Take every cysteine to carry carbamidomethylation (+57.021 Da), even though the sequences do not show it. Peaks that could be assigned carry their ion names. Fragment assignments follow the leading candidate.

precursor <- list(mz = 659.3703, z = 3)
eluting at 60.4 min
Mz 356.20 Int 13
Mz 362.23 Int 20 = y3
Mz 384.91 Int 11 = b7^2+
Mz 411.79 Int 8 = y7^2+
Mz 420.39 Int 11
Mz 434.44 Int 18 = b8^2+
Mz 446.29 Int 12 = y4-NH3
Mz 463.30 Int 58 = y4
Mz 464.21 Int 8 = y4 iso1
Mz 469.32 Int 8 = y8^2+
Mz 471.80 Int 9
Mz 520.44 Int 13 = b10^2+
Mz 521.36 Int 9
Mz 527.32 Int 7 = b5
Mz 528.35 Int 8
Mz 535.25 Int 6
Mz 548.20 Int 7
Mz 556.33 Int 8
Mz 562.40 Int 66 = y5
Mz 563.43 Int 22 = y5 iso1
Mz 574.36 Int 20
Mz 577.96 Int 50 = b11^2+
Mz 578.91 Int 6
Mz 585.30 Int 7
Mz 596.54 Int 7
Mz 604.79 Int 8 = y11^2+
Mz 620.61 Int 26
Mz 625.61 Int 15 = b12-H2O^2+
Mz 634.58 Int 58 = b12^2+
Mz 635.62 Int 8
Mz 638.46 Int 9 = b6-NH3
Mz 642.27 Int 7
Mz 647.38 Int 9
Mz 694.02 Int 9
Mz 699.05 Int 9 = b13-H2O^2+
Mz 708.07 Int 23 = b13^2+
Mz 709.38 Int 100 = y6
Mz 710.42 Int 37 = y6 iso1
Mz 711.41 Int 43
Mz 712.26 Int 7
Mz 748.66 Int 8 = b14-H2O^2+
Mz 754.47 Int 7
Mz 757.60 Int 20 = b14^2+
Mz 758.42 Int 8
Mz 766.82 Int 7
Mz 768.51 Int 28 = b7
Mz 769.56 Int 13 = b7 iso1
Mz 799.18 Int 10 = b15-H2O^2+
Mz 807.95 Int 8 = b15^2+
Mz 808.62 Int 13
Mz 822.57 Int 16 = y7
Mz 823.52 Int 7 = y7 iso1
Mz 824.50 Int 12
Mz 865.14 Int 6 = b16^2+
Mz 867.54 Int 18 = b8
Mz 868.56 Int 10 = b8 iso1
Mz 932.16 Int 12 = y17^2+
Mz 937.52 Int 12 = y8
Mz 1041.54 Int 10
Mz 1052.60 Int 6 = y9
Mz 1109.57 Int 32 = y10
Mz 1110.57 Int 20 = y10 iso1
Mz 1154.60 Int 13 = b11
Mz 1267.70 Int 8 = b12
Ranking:
1) IGEKVQLVGDDLFVTNTK (prob. 99%)
Modifications: none
Calculated monoisotopic mass: 1975.0626 Da
Cleavages seen: 12 of 17
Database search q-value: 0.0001
Precursor neutral mass: 1975.089 Da
Residues the ladder does not order: G2-V5, Q6-L7, T17-K18

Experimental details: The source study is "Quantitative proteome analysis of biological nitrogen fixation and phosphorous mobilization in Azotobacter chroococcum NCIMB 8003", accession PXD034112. Conditions of this sample: organism: Azotobacter chroococcum; strain: NCIMB 8003; material: cells. The protease here was trypsin. These are CID spectra acquired on Orbitrap Fusion. Fragment tolerance: 0.5 m/z.